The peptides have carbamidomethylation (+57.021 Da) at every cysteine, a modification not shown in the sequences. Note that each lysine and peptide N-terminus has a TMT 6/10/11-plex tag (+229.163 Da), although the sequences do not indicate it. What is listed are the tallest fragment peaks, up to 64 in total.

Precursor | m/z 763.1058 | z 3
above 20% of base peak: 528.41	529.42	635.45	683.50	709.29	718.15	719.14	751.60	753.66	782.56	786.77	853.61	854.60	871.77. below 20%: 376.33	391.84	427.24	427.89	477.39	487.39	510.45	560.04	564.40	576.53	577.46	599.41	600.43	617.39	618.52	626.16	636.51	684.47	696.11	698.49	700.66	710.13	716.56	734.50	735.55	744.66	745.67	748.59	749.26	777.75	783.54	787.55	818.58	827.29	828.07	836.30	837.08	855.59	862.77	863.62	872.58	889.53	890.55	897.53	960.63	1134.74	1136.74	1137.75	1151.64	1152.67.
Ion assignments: 376.33: y1, 477.39: y2, 487.39: b3, 510.45: b9-H2O++, 560.04: b10-H2O++, 564.40: y3, 576.53: y9++, 626.16: y10++, 635.45: y4, 636.51: y4 M+1, 683.50: b5, 684.47: b5 M+1, 696.11: b13++, 718.15: y12++, 734.50: y5, 753.66: y13++, 777.75: b14++, 782.56: b6, 783.54: b6 M+1, 827.29: b15++, 853.61: b7, 854.60: b7 M+1, 862.77: b16++, 897.53: y6, 1134.74: y9-NH3, 1136.74: b10, 1137.75: b10 M+1, 1151.64: y9, 1152.67: y9 M+1
Candidate: SVAPVVAPSVGT[Dehydrated]NYVASTK
Estimated confidence: fair
Other contenders: SVAPVVAPS[Dehydrated]VGTNYVASTK [speculative]
Positional isomers that this scan does not fully resolve.
Observed mass: 2286.296 Da

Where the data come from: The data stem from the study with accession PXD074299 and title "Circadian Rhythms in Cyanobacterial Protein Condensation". Sample from Synechococcus elongatus PCC 7942 = FACHB-805. Enzyme: trypsin. Mass spectrometer Orbitrap Fusion Lumos, fragmentation CID. Expect fragment mass errors of up to 0.5 m/z.